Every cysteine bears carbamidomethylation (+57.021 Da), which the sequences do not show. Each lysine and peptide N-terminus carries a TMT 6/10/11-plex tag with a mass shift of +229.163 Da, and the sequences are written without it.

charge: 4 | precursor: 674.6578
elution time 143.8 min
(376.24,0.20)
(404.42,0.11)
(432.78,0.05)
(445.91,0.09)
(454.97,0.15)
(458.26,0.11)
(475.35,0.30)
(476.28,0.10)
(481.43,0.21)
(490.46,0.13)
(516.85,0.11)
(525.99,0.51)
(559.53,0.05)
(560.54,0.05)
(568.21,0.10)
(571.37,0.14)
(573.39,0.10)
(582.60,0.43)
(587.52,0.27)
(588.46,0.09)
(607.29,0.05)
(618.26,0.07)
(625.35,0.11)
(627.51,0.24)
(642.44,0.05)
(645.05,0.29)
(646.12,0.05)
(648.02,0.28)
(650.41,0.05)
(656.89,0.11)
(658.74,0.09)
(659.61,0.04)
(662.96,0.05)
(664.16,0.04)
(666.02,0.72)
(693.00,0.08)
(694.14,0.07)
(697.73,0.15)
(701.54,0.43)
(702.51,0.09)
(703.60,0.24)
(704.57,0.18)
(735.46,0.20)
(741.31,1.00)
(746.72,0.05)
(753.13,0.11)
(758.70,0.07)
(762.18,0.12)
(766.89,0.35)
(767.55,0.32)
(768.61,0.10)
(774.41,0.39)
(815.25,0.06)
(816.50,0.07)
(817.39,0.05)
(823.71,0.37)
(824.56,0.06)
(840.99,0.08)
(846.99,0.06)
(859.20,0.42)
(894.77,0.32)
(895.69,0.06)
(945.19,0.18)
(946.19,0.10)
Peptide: LDLVHTAALMLDKNNLVK
How sure: secure, 99%
Modifications: only the fixed ones | Molecular formula: C113[13C]12H214N27[15N]3O32S | Intensity explained: 61% | Bond coverage: 13 of 17 | From protein: U5 small nuclear ribonucleoprotein 200 kDa helicase (SNRNP200, O75643) | Neutral mass: 2694.602 Da | Order taken from the database: L1-D2, V4-H5, N14-L16
What each peak is:
- 376.24: y1
- 404.42: b5++
- 454.97: b6++
- 458.26: b2
- 475.35: y2
- 476.28: y2 iso1
- 490.46: b7++
- 525.99: b8++
- 571.37: b3
- 573.39: b9-H2O++ or y11+++
- 582.60: b9++
- 587.52: y6++
- 645.05: y7++
- 648.02: b10++
- 701.54: y8++
- 741.31: b16+++
- 753.13: b12-H2O++
- 762.18: b12++
- 766.89: y9++
- 774.41: b17+++
- 816.50: y5
- 817.39: y5 iso1
- 823.71: y10++
- 859.20: y11++
- 894.77: y12++
- 945.19: y13++

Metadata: The sample derives from Homo sapiens. The digesting enzyme was trypsin. Measured on Orbitrap Fusion Lumos (CID). The fragment scans are low resolution (about ±0.5 m/z).